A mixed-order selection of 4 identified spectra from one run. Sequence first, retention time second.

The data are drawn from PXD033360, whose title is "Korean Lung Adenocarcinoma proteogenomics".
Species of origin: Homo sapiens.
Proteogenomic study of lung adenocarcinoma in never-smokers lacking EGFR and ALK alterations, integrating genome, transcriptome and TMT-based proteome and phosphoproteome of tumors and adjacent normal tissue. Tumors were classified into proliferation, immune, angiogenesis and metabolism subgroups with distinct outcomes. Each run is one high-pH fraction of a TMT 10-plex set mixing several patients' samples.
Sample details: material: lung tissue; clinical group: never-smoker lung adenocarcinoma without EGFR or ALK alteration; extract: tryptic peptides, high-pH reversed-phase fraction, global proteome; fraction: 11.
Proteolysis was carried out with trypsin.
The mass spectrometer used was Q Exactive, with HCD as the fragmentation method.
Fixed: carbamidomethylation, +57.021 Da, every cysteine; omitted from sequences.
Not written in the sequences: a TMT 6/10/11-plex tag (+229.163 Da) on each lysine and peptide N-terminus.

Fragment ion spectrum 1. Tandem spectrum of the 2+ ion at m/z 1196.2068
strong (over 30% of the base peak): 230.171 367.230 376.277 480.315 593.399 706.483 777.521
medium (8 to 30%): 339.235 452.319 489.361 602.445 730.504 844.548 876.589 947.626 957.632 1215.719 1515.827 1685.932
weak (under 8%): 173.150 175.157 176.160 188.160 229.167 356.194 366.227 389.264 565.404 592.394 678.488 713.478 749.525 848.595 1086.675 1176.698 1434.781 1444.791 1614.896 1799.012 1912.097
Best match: HILLAVANDEELNQLLK (prob. 0.99)
Fragment matches:
y1+: 376.277
y2+: 489.361
y3+: 602.445
y4+: 730.504
y5+: 844.548
y6+: 957.632
y7+: 1086.675
y8+: 1215.719
y10+: 1444.791
y11+: 1515.827
y12+: 1614.896
y13+: 1685.932
y14+: 1799.012
y15+: 1912.097
b1+: 367.230
b2+: 480.315
b3+: 593.399
b4+: 706.483
b5+: 777.521
b6+: 876.589
b7+: 947.626
b9+: 1176.698
b11+: 1434.781
y4-NH3+: 713.478
a1+: 339.235
a2+: 452.319
a3+: 565.404
a4+: 678.488
a5+: 749.525
a6+: 848.595
internal LNQ: 356.194
tag ion: 230.171
Eluted at 165.0 min

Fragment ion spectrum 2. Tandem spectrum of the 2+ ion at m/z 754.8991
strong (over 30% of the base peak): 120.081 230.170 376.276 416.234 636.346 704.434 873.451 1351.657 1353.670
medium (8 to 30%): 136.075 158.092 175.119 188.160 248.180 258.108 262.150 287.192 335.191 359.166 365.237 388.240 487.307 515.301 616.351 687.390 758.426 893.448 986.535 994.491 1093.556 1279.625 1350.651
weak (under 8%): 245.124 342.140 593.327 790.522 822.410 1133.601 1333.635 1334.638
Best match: GEVTAADLFNSR (prob. 0.99)
Fragment matches:
y1+: 175.119
y2+: 262.150
y5+: 636.346
y7+: 822.410
y8+: 893.448
y9+: 994.491
y10+: 1093.556
b1+: 287.192
b2+: 416.234
b3+: 515.301
b4+: 616.351
b5+: 687.390
b6+: 758.426
b7+: 873.451
b8+: 986.535
b9+: 1133.601
y1-NH3+: 158.092
y2-NH3+: 245.124
y3-NH3+: 359.166
a2+: 388.240
a3+: 487.307
internal AAD: 258.108
imm. F: 120.081
tag ion: 230.170
Eluted at 146.1 min

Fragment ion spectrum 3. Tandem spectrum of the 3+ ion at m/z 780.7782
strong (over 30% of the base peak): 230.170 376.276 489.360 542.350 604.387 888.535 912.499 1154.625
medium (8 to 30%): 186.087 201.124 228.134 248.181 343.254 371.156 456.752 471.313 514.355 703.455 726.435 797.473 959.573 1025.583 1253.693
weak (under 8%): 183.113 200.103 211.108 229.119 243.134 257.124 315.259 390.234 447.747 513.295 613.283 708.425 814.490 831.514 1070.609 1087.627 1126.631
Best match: IQAPSADLEVQAGQVDLK (prob. 0.99)
Fragment matches:
y1+: 376.276
y2+: 489.360
y3+: 604.387
y4+: 703.455
y5+: 831.514
y6+: 888.535
y7+: 959.573
y8+: 1087.627
b1+: 343.254
b2+: 471.313
b3+: 542.350
b5+: 726.435
b6+: 797.473
b7+: 912.499
b8+: 1025.583
b9+: 1154.625
b10+: 1253.693
y5-NH3+: 814.490
y8-NH3+: 1070.609
b5-H2O+: 708.425
a1+: 315.259
a3+: 514.355
a9+: 1126.631
internal GQ: 186.087
internal QA: 200.103
internal DL-CO: 201.124
internal VQ: 228.134
internal DL: 229.119
internal LE: 243.134
internal QAG: 257.124
internal PSAD: 371.156
internal PSADLE: 613.283
tag ion: 230.170
Eluted at 155.4 min

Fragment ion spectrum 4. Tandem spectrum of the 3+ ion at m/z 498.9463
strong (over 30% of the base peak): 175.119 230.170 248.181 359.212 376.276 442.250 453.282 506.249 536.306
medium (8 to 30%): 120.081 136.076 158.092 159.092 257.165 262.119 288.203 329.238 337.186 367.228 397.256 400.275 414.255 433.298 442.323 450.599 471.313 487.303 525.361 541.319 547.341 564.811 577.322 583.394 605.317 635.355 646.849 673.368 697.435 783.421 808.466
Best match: VITEEM[Oxidation]NGK (prob. 0.99)
Fragment matches:
y1+: 376.276
y2+: 433.298
y3+: 547.341
b1+: 329.238
b2+: 442.323
b3-H2O+: 525.361
tag ion: 230.170
Eluted at 107.9 min